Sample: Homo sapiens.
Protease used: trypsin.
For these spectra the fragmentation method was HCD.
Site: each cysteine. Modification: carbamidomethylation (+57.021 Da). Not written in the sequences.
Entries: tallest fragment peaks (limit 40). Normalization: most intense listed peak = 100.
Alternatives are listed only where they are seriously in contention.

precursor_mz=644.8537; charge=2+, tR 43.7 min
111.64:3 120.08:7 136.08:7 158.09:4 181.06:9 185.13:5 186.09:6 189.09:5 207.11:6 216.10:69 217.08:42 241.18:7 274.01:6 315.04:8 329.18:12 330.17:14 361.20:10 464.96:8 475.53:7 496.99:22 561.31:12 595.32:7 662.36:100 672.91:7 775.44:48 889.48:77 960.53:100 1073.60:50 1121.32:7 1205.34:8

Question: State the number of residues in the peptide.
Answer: The peptide is 11 residues long.

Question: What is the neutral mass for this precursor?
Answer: 1287.693 Da; that is (m/z − 1.00728) times 2.

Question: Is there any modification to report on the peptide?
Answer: No modification to report.

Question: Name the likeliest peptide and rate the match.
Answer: SQIANITTVWR (confidence 99%)

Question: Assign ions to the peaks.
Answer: 158.09 -> y1-17, 185.13 -> IA internal, 186.09 -> AN internal, 216.10 -> b2, 329.18 -> b3, 361.20 -> y2, 561.31 -> y4, 662.36 -> y5, 775.44 -> y6, 889.48 -> y7, 960.53 -> y8, 1073.60 -> y9